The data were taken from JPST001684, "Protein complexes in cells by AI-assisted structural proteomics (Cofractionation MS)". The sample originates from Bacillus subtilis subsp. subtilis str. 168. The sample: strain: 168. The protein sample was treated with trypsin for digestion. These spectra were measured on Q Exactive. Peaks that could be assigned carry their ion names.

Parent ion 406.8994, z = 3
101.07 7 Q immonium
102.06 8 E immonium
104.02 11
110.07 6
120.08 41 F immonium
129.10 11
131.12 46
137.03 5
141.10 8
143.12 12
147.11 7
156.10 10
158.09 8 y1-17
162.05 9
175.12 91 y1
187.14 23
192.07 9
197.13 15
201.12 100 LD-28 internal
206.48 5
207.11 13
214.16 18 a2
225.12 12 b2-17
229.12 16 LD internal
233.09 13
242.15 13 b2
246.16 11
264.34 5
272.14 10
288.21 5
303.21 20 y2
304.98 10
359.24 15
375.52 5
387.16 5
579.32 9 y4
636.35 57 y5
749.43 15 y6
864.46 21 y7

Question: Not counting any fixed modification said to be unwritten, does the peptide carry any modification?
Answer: None.

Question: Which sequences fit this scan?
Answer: LQLDLGFEKR
Est. probability: 0.99
Other candidates: none close